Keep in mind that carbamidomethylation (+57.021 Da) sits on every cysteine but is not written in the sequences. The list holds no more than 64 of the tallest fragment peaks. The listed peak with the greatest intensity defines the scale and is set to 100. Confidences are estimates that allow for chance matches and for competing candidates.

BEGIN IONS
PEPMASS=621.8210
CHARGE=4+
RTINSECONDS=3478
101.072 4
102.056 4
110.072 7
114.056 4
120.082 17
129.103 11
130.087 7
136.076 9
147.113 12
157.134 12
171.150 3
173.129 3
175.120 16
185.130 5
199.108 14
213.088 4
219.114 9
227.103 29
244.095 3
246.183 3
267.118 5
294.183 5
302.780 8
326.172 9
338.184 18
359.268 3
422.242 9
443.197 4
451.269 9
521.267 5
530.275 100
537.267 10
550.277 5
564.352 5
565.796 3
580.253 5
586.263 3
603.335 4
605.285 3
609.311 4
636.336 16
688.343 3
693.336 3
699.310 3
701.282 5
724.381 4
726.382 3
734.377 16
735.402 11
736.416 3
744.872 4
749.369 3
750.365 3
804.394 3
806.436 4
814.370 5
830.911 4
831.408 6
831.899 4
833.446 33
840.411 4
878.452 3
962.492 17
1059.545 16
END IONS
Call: [Acetyl]-ASGNAHIGKPAPDFTATAVVDGAFK (99%)
Precursor mass error: +4.2 ppm; Matched intensity: 27%; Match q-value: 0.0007; Precursor neutral mass: 2483.255 Da; Stretches of unproven order: S2-A5, P10-T17, G22-A23
Annotation: 147.11 y1; 294.18 y2; 422.24 y4; 537.27 y5; 636.34 y6; 735.40 y7; 806.44 y8; 114.06 b1; 443.20 b5; 580.25 b6; 693.34 b7; 750.37 b8; 878.45 b9; 688.34 b21^3; 129.10 y1-H2O; 130.09 y1-NH3; 744.87 b15-H2O^2; 830.91 b17-H2O^2; 831.41 b17-NH3^2; 244.10 int. DGA; 110.07 immonium H; 120.08 immonium F
Further peaks fit a co-eluting peptide: LAPEVMEDLVK (2+), giving 185.13 b2; 246.18 y2; 359.27 y3; 603.34 y5; 734.38 y6; 833.45 y7; 962.49 y8; 1059.55 y9

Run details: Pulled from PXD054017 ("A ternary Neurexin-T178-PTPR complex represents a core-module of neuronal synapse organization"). Species listed for the study: Mus musculus and Rattus norvegicus. Cleavage enzyme: trypsin. Which fragmentation method? HCD.